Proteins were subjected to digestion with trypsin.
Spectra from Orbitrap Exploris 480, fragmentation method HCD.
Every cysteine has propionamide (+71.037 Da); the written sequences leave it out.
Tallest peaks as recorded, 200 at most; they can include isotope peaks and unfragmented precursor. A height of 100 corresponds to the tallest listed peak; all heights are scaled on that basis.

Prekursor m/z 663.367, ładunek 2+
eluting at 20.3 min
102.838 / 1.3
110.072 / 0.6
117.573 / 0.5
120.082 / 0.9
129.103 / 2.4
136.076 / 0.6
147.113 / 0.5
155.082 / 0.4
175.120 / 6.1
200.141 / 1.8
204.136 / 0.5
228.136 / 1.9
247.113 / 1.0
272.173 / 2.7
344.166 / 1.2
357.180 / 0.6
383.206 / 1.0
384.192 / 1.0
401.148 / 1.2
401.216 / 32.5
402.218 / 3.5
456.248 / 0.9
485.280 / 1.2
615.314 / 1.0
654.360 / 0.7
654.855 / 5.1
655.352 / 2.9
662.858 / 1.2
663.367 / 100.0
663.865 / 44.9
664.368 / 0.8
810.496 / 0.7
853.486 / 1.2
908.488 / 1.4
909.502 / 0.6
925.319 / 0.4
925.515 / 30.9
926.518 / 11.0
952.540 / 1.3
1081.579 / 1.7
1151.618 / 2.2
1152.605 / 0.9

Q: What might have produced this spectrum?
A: NLEVVRVDPER [secure]

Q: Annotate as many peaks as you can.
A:
175.12 → y1+
200.14 → a2+
228.14 → b2+
357.18 → b3+
383.21 → y3-H2O+
384.19 → y3-NH3+
401.22 → y3+
402.22 → y3+ iso1
456.25 → b4+
485.28 → y8++
615.31 → y5+
654.36 → p-H2O++
654.86 → p-NH3++
655.35 → p-NH3++ iso1
663.37 → p++
663.87 → p++ iso1
664.37 → p++ iso2
810.50 → b7+
908.49 → b8-NH3+
925.52 → b8+
926.52 → b8+ iso1
1081.58 → y9-NH3+
1151.62 → b10+